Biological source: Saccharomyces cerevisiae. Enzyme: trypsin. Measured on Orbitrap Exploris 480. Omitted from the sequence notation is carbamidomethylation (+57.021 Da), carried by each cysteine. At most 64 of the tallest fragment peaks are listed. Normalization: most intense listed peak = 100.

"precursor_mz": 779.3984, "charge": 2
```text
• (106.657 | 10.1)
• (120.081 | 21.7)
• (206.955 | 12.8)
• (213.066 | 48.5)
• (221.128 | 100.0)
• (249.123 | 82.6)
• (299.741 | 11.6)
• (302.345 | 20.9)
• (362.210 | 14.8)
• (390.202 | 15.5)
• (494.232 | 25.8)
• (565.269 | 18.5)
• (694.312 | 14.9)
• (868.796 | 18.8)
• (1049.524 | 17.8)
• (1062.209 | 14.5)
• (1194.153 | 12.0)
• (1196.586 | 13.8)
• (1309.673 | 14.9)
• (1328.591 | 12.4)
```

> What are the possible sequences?
1) TFLFEILEASMEK - firm

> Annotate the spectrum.
  494.23 y4
  565.27 y5
  694.31 y6
  1049.52 y9
  1196.59 y10
  1309.67 y11
  249.12 b2
  362.21 b3
  221.13 a2
  390.20 LFE internal
  120.08 imm F

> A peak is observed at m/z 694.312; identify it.
At m/z 694.312 the ion is y6, which denotes the last 6 residues (EASMEK), charge 1+.

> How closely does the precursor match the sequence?
Computed m/z 779.3971, giving +1.7 ppm error.

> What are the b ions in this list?
b2 and b3.